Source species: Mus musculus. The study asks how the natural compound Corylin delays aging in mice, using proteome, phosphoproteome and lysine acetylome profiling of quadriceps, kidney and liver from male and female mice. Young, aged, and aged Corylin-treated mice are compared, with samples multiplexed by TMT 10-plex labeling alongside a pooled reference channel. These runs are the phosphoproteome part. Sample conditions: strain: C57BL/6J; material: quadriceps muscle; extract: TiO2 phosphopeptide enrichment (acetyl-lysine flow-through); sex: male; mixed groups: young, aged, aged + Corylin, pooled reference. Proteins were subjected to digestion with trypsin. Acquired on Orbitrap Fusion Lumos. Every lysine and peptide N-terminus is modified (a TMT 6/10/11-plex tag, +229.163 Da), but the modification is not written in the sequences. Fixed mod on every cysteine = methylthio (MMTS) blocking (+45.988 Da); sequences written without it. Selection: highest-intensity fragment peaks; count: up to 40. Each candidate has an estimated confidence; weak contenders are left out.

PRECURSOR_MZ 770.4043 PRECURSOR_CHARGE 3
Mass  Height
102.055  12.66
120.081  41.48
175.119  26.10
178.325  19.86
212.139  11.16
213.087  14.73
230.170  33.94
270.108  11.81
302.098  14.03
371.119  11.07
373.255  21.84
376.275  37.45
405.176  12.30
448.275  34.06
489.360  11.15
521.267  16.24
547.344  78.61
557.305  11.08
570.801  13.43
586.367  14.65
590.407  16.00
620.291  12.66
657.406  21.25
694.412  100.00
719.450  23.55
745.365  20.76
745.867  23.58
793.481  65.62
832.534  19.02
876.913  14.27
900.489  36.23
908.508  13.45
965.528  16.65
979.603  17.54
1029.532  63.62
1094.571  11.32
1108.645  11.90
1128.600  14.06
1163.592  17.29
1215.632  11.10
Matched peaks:
175.119 → y1 +R
373.255 → y3 +VV
586.367 → y5 +NV
657.406 → y6 +A
900.489 → y8 +EN
1029.532 → y9 +E
1128.600 → y10 +V
1215.632 → y11 +S
448.275 → b2 +FA
547.344 → b3 +V
694.412 → b4 +F
793.481 → b5 +V
908.508 → b6 +N[Deamidated]
965.528 → b7 +G
1094.571 → b8 +E
1163.592 → b9-H2O
302.098 → internal-N[Deamidated]GE
102.055 → immonium E
120.081 → immonium F
230.170 → cleaved tag
Putative peptide: FAVFVN[Deamidated]GESVEENANVVVR
Confidence in the match: 0.99
Modified residues: deamidation on N6
Molecular formula: C100[13C]4H162N25[15N]O33
Explained intensity: 66%
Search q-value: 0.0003
From protein: Ryanodine receptor 1 (Ryr1, E9PZQ0)
Protein positions: 2338-2356
Species: Mus musculus
Order taken from the database: F1-A2, E12-N13, N15-V16